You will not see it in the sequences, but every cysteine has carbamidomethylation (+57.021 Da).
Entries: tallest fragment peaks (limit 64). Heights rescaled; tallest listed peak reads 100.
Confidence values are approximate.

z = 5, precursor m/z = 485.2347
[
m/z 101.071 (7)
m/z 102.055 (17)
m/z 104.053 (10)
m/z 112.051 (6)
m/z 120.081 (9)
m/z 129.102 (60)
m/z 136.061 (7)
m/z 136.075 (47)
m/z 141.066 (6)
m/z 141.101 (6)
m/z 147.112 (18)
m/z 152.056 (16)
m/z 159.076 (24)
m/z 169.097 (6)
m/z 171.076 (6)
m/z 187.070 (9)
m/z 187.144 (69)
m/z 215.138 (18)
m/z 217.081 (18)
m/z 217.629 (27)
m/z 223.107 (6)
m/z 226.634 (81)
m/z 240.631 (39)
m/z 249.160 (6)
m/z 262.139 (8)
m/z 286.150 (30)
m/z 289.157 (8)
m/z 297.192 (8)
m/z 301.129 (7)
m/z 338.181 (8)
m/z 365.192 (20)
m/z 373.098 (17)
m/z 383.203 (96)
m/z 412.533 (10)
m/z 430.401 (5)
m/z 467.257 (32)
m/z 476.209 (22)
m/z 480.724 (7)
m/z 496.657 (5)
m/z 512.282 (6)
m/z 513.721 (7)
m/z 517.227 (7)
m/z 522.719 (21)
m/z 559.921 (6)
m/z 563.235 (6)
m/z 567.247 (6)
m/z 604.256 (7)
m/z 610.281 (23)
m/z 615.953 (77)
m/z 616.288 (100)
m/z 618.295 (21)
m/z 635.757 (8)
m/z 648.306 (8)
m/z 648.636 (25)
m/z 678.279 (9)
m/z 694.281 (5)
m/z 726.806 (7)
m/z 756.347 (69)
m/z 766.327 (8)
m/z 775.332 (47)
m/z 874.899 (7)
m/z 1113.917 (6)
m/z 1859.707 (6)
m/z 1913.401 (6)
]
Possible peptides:
#1 ERPPPPAKPPPDEEEEDHIDK: firm, 99%
Molecular formula: C105H160N28O38 | Theoretical neutral mass: 2421.1448 Da | Share of listed intensity explained: 53% | Cleavages seen: 13 of 20 | Residues the ladder does not order: E1-R2, P11-E15, E16-D17, H18-I19
Peak annotations: 616.29 y16(3+) M+1 | 383.20 b3 | 615.95 y16(3+) | 756.35 y6 | 129.10 y1-18 | 775.33 y13(2+) | 240.63 b4(2+) | 286.15 b2 | 610.28 y5-17 | 365.19 b3-18 | 147.11 y1 | 102.06 a1 | 678.28 y11(2+) | 766.33 y13-18(2+) | 289.16 b5(2+) | 648.31 y17(3+) | 297.19 PAK internal | 262.14 y2 | 726.81 y12(2+) | 874.90 y15(2+) | 517.23 y13(3+) | 512.28 y4 | 559.92 y14(3+) | 563.24 y9-18(2+)

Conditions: Derived from Homo sapiens. Recorded for this sample: material: cells; strain: 143B.TK- and its rho0 derivative (mixed); method: SILAC labelling, Q Exactive; silac mix: rho0 cells versus parental 143B.TK- cells; fraction: pH 4. The peptides result from digestion with trypsin. Precursors were fragmented using HCD.